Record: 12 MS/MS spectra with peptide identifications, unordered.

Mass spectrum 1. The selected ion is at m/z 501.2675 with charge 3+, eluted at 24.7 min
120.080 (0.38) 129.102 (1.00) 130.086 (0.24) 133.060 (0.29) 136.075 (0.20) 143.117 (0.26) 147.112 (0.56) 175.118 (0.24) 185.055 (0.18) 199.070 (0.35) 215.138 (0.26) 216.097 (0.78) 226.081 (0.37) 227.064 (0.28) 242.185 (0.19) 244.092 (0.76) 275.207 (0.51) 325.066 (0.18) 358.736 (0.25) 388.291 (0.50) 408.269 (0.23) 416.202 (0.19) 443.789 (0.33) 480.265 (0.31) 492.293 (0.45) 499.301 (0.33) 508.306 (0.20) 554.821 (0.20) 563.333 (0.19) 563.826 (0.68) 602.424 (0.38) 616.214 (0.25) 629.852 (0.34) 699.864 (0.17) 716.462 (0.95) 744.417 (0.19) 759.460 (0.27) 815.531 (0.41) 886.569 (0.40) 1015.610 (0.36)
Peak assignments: 147.112 (y1+); 275.207 (y2+); 388.291 (y3+); 602.424 (y5+); 716.462 (y6+); 358.736 (y6++); 815.531 (y7+); 408.269 (y7++); 886.569 (y8+); 443.789 (y8++); 1015.610 (y9+); 508.306 (y9++); 629.852 (y11++); 244.092 (b2+); 616.214 (b5+); 129.102 (y1-H2O+); 130.086 (y1-NH3+); 499.301 (y9-H2O++); 563.333 (y10-H2O++); 563.826 (y10-NH3++); 226.081 (b2-H2O+); 227.064 (b2-NH3+); 216.097 (a2+); 215.138 (int TI); 242.185 (int IK)
Leading candidate: NEDQEAVNTIIKK
Conf.: very strong, 99%
Precursor error: +1.5 ppm; Species: Caenorhabditis elegans; Order not fixed by the main ion series: N1-E2, D3-Q4, T9-I10

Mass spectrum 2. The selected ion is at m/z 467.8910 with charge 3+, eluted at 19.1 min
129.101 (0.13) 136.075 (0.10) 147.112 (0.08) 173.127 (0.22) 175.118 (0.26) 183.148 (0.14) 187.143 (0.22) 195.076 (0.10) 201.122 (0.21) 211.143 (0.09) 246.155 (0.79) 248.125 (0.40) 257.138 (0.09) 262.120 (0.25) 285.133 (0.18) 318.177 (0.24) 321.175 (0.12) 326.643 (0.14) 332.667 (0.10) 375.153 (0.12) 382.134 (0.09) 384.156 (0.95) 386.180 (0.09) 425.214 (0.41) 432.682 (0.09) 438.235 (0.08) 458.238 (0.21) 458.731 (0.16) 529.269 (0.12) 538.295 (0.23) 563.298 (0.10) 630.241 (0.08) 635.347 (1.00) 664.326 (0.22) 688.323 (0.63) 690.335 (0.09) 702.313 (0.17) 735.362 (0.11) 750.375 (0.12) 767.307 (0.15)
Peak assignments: 175.118 (y1+); 425.214 (y3+); 538.295 (y4+); 635.347 (y5+); 318.177 (y5++); 750.375 (y6+); 285.133 (b2+); 386.180 (b3+); 262.120 (b4++); 326.643 (b5++); 767.307 (b6+); 384.156 (b6++); 432.682 (b7++); 375.153 (b6-H2O++); 257.138 (a2+); 183.148 (int PL-CO); 211.143 (int PL); 382.134 (int HED); 136.075 (immonium Y)
Leading candidate: HFTHEDPLYSR
Conf.: very strong, 99%
Precursor error: +2.7 ppm; Species: Caenorhabditis elegans; Order not fixed by the main ion series: H1-F2, Y9-S10

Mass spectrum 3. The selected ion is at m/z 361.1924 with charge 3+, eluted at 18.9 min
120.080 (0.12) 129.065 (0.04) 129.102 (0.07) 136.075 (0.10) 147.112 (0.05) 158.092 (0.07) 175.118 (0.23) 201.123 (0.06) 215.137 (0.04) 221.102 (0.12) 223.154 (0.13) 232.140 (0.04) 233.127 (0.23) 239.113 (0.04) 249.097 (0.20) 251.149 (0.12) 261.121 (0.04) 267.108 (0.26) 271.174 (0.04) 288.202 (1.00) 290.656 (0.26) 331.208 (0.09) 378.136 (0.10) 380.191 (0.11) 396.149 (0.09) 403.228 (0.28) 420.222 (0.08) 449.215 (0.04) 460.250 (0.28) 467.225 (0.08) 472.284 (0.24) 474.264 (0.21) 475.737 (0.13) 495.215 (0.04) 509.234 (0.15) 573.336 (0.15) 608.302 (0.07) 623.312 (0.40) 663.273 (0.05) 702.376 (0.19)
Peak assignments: 175.118 (y1+); 288.202 (y2+); 403.228 (y3+); 474.264 (y4+); 573.336 (y5+); 702.376 (y6+); 420.222 (y7++); 380.191 (b3+); 509.234 (b4+); 608.302 (b5+); 158.092 (y1-NH3+); 271.174 (y2-NH3+); 475.737 (y8-H2O++); 215.137 (a2+); 239.113 (int EH-CO); 249.097 (int EH-H2O); 267.108 (int EH); 378.136 (int EHE-H2O); 396.149 (int EHE); 495.215 (int EHEV)
Leading candidate: LEHEVADLR
Conf.: very strong, 99%
Precursor error: -0.9 ppm; Species: Caenorhabditis elegans; Order not fixed by the main ion series: L1-E2

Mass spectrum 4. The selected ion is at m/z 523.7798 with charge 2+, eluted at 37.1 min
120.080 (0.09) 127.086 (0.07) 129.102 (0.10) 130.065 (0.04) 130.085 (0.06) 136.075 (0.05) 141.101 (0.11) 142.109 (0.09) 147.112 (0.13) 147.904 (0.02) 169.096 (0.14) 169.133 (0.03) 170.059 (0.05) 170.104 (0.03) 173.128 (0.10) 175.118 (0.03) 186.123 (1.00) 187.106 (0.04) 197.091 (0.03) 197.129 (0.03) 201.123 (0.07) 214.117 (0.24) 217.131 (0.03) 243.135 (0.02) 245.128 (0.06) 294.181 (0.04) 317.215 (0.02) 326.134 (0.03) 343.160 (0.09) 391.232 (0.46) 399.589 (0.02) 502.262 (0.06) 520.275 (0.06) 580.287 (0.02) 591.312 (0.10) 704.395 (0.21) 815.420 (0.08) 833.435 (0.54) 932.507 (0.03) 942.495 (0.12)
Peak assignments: 147.112 (y1+); 294.181 (y2+); 391.232 (y3+); 520.275 (y4+); 591.312 (y5+); 704.395 (y6+); 833.435 (y7+); 932.507 (y8+); 214.117 (b2+); 343.160 (b3+); 129.102 (y1-H2O+); 130.085 (y1-NH3+); 502.262 (y4-H2O+); 815.420 (y7-H2O+); 197.091 (b2-NH3+); 326.134 (b3-NH3+); 186.123 (a2+); 217.131 (int PF-CO); 243.135 (int EL); 245.128 (int PF); 120.080 (immonium F)
Leading candidate: NVELAEPFK
Conf.: very strong, 99%
Precursor error: +0.6 ppm; Species: Caenorhabditis elegans; Order not fixed by the main ion series: none

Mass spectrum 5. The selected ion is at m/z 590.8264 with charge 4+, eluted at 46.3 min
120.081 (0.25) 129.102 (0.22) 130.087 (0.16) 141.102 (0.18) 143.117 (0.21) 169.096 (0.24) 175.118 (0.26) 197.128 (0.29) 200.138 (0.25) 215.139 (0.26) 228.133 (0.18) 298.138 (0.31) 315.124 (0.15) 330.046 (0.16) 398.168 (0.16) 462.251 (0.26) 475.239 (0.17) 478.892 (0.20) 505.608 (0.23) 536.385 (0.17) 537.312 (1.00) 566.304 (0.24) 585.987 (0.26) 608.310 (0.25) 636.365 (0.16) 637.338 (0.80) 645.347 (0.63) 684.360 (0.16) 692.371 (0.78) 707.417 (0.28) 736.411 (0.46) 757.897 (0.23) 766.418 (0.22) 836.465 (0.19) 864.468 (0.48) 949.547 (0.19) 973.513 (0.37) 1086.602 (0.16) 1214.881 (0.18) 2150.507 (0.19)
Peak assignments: 175.118 (y1+); 475.239 (y3+); 645.347 (y5+); 973.513 (y8+); 1086.602 (y9+); 692.371 (y12++); 566.304 (b6+); 637.338 (b7+); 736.411 (b8+); 864.468 (b9+); 228.133 (int GAV); 298.138 (int PAE)
Leading candidate: ARPSPGAVQIPAELNTIGLYHR
Conf.: strong, 90%
Precursor error: +0.2 ppm; Species: Caenorhabditis elegans; Order not fixed by the main ion series: A1-G6, P11-E13, N15-I17, G18-L19, Y20-H21

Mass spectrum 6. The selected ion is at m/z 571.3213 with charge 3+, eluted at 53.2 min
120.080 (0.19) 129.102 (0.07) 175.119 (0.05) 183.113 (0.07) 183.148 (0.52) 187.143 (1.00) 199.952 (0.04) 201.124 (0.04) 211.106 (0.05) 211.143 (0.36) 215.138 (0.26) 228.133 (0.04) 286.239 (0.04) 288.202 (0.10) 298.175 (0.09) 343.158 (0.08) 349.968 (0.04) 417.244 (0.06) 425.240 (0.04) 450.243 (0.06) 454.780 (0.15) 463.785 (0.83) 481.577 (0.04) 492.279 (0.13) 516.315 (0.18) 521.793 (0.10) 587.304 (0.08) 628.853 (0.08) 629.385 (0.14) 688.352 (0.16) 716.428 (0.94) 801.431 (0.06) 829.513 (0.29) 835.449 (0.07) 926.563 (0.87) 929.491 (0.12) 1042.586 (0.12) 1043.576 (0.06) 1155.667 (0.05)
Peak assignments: 175.119 (y1+); 450.243 (y4+); 587.304 (y5+); 688.352 (y6+); 801.431 (y7+); 929.491 (y8+); 1042.586 (y9+); 521.793 (y9++); 1155.667 (y10+); 628.853 (y11++); 228.133 (b2+); 343.158 (b3+); 211.106 (b2-NH3+); 120.080 (immonium F)
Leading candidate: LNDLTIIQITHGFAR
Conf.: very strong, 99%
Precursor error: +0.2 ppm; Species: Caenorhabditis elegans; Order not fixed by the main ion series: L1-N2, G12-A14

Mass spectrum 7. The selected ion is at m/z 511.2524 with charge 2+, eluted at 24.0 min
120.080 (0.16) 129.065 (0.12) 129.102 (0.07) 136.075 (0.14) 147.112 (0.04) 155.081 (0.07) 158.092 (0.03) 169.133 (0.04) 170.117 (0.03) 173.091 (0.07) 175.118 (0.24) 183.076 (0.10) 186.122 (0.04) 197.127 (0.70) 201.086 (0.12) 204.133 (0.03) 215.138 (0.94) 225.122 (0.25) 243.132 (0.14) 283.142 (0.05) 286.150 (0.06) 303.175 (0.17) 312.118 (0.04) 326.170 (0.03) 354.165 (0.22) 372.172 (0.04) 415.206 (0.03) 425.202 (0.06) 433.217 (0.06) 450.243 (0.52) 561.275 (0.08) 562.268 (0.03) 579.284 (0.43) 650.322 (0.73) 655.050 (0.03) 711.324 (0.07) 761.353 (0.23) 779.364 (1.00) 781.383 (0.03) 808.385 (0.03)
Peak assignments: 175.118 (y1+); 303.175 (y2+); 450.243 (y3+); 579.284 (y4+); 650.322 (y5+); 779.364 (y6+); 243.132 (b2+); 372.172 (b3+); 158.092 (y1-NH3+); 286.150 (y2-NH3+); 433.217 (y3-NH3+); 561.275 (y4-H2O+); 761.353 (y6-H2O+); 225.122 (b2-H2O+); 354.165 (b3-H2O+); 425.202 (b4-H2O+); 215.138 (a2+); 173.091 (int EA-CO); 183.076 (int EA-H2O); 201.086 (int EA); 120.080 (immonium F)
Leading candidate: EIEAEFQR
Conf.: very strong, 99%
Precursor error: +2.6 ppm; Species: Caenorhabditis elegans; Order not fixed by the main ion series: E1-I2

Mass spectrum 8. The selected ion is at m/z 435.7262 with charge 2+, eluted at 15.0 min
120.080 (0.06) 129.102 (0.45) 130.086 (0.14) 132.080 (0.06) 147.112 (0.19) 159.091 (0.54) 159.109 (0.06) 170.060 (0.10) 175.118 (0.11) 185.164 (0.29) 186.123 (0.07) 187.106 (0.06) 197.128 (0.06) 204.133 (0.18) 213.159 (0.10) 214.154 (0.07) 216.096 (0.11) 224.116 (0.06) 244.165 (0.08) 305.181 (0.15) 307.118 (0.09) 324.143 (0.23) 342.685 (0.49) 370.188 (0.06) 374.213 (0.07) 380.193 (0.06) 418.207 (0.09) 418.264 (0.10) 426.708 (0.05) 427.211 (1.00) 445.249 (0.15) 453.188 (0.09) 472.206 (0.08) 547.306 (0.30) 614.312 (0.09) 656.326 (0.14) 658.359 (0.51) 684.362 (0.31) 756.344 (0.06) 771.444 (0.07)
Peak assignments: 147.112 (y1+); 204.133 (y2+); 305.181 (y3+); 418.264 (y4+); 547.306 (y5+); 684.362 (y6+); 342.685 (y6++); 324.143 (b2+); 453.188 (b3+); 129.102 (y1-H2O+); 130.086 (y1-NH3+); 186.123 (y2-H2O+); 187.106 (y2-NH3+); 427.211 (parent-NH3++); 380.193 (int HEL); 159.091 (immonium W)
Leading candidate: WHELTGK
Conf.: very strong, 99%
Precursor error: -2.0 ppm; Species: Caenorhabditis elegans; Order not fixed by the main ion series: none

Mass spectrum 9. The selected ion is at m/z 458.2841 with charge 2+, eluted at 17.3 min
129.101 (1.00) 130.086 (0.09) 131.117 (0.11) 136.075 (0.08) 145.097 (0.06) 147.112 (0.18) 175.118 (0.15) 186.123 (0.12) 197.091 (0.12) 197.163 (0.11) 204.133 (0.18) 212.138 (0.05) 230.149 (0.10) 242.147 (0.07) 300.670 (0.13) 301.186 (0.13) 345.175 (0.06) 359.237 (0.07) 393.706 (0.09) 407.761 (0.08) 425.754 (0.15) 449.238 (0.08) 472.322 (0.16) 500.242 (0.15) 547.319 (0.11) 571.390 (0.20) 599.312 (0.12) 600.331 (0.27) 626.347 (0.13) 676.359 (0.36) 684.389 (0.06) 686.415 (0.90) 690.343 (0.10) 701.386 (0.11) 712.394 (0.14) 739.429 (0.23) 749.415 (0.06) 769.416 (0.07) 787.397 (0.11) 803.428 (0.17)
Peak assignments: 175.118 (y1+); 359.237 (y3+); 472.322 (y4+); 571.390 (y5+); 686.415 (y6+); 407.761 (y7++); 230.149 (b2+); 345.175 (b3+); 212.138 (b2-H2O+)
Leading candidate: TKDVLIAR
Conf.: very strong, 99%
Precursor error: -1.4 ppm; Species: Caenorhabditis elegans; Order not fixed by the main ion series: I6-A7

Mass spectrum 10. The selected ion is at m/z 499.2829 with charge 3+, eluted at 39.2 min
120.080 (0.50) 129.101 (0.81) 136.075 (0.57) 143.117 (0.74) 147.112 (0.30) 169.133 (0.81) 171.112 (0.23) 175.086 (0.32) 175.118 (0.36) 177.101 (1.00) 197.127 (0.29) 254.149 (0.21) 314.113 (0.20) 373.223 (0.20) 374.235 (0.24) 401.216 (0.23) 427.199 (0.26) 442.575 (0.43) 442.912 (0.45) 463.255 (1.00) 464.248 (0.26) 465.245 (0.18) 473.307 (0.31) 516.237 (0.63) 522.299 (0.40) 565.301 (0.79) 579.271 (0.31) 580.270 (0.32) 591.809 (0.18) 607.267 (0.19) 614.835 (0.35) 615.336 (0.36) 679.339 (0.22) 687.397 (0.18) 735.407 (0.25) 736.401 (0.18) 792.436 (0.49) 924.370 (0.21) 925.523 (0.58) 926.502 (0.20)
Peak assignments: 175.118 (y1+); 516.237 (y4+); 463.255 (y8++); 565.301 (y10++); 614.835 (y11++); 442.575 (y12+++); 171.112 (b2+); 143.117 (a2+); 254.149 (int PVG); 401.216 (int PVGF); 120.080 (immonium F); 442.912 (y12+++ M+1); 615.336 (y11++ M+1)
Leading candidate: AVPVGFPAIKPEDR
Conf.: strong, 90%
Precursor error: +4.9 ppm; Species: Caenorhabditis elegans; Order not fixed by the main ion series: A1-V2, G5-F6, P7-K10, P11-D13

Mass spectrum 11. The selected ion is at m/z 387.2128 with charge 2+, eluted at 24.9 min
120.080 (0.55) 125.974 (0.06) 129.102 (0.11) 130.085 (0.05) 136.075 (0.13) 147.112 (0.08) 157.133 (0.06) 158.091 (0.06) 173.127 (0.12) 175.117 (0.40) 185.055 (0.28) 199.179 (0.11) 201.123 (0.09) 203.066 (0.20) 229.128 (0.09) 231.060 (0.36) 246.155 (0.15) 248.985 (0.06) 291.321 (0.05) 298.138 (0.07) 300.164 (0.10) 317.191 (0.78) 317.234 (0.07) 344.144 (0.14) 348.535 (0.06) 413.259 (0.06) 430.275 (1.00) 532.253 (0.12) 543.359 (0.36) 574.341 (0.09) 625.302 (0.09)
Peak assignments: 175.117 (y1+); 246.155 (y2+); 317.191 (y3+); 430.275 (y4+); 543.359 (y5+); 231.060 (b2+); 344.144 (b3+); 158.091 (y1-NH3+); 229.128 (y2-NH3+); 300.164 (y3-NH3+); 203.066 (a2+)
Leading candidate: DDLLAAR
Conf.: very strong, 99%
Precursor error: +4.0 ppm; Species: Caenorhabditis elegans; Order not fixed by the main ion series: none

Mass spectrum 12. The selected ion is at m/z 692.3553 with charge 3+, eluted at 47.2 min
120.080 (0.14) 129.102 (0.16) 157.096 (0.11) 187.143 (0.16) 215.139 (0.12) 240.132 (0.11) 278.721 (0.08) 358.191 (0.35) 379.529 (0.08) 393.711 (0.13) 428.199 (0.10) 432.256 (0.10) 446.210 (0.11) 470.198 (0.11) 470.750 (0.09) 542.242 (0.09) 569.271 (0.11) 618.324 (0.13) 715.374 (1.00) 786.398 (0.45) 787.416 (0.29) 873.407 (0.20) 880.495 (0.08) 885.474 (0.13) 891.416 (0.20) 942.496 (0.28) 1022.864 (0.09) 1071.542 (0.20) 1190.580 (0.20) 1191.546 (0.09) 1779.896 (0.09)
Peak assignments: 432.256 (y3+); 618.324 (y5+); 715.374 (y6+); 358.191 (y6++); 393.711 (y7++); 885.474 (y8+); 942.496 (y9+); 1071.542 (y10+); 891.416 (b7+); 446.210 (b7++); 1190.580 (b10+); 129.102 (y1-H2O+); 240.132 (b2-H2O+); 873.407 (b7-H2O+); 157.096 (int GV); 187.143 (int TI-CO); 215.139 (int TI); 470.198 (int PGEW); 569.271 (int PGEWV); 120.080 (immonium F)
Leading candidate: EKQQEFTIEGVAPGEWVK
Conf.: strong, 90%
Precursor error: +3.3 ppm; Species: Caenorhabditis elegans; Order not fixed by the main ion series: E1-T7, G14-E15, W16-K18

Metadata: Taxonomy: Caenorhabditis elegans. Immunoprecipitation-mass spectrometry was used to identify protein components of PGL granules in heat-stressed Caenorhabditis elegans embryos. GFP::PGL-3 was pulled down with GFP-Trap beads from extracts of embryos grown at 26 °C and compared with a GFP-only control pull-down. Proteolytic enzyme: trypsin. Acquisition details: instrument Orbitrap Exploris 480, fragmentation HCD.